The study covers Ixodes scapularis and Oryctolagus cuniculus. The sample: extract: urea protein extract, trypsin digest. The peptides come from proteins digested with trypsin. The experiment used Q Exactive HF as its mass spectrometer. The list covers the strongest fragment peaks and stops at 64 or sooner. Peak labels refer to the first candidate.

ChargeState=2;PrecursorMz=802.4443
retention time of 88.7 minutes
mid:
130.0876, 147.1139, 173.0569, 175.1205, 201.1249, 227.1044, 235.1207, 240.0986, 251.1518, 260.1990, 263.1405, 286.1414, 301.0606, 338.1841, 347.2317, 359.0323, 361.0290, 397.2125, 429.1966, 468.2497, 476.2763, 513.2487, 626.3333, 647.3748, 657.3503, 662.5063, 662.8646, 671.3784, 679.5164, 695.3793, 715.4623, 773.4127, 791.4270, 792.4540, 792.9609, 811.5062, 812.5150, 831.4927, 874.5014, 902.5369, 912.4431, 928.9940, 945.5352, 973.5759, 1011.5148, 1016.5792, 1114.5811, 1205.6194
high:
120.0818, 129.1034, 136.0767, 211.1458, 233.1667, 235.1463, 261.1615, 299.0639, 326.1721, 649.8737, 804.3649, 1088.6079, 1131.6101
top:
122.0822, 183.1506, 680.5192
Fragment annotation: 129.1034 (y1-18) | 130.0876 (y1-17) | 136.0767 (imm(Y)) | 147.1139 (y1) | 235.1463 (a2) | 260.1990 (y2) | 263.1405 (b2) | 326.1721 (internal-PID) | 347.2317 (y3) | 397.2125 (internal-PIDA) | 468.2497 (internal-PIDAA) | 476.2763 (y4) | 647.3748 (y5) | 662.8646 (y12-17^2) | 671.3784 (y12^2) | 874.5014 (y7) | 945.5352 (y8) | 1016.5792 (y9) | 1114.5811 (y10-17) | 1131.6101 (y10)
Possible peptides:
1) YVPIDAANLK(+43.01)ESIK, good, 90%
Mods: carbamylation on K10
Formula: C72H118N18O23
Calculated monoisotopic mass: 1602.8617 Da
Explained intensity: 28%
Bonds covered: 10 of 13
Neutral mass: 1602.874 Da
Order not fixed by the main ion series: Y1-V2, P3-I4, N8-L9